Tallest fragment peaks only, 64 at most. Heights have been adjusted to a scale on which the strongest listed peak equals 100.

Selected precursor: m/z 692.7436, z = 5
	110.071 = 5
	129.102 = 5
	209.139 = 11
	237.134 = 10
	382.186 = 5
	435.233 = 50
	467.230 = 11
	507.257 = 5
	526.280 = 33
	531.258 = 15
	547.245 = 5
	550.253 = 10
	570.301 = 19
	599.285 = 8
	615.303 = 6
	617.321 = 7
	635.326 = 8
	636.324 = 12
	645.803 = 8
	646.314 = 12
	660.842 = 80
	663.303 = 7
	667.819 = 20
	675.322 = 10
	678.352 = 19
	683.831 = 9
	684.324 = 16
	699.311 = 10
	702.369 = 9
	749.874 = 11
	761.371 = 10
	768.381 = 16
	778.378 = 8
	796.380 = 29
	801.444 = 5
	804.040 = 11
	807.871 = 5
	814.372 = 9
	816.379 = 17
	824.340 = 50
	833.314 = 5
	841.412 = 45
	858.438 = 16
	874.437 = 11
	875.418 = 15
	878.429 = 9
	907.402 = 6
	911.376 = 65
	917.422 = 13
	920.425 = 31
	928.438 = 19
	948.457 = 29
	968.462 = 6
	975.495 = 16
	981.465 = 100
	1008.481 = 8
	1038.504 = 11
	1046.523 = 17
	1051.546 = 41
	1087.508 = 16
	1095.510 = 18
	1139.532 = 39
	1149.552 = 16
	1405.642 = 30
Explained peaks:
  435.233 y3
  550.253 y4
  678.352 y5
  841.412 y6
  1051.546 y8
  526.280 y8++
  875.418 y14++
  981.465 y16++
  237.134 b2
  570.301 b5
  796.380 b7
  467.230 b8++
  531.258 b10++
  636.324 b12++
  749.874 b14++
  1149.552 y9-NH3
  816.379 y13-NH3++
  382.186 b3-H2O
  778.378 b7-H2O
  209.139 a2
  617.321 int PLYKD
  110.071 immonium H
Proposed sequence: HVYGIPEHAGPLNLPDTNRPDDPLYKDPYR
Confidence in the match: 0.90
Also possible: none found
Mods: none
Mass error: -5.5 ppm
Bonds covered: 13 of 29
Protein match: Glucosidase II subunit alpha (PPAR00522_LOCUS7393, A0A7S0UX36)
Precursor neutral mass: 3458.682 Da

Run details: organism=Polytomella sp. SAG 198.80. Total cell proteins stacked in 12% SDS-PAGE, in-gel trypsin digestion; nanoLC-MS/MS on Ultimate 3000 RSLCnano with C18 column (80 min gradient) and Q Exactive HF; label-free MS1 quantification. Experimental condition: strain: SAG 198.80; material: cells; medium: HAP medium with acetate (1 gC/L); time: exponential growth phase. The protein sample was treated with trypsin for digestion. Spectrometer: Q Exactive HF.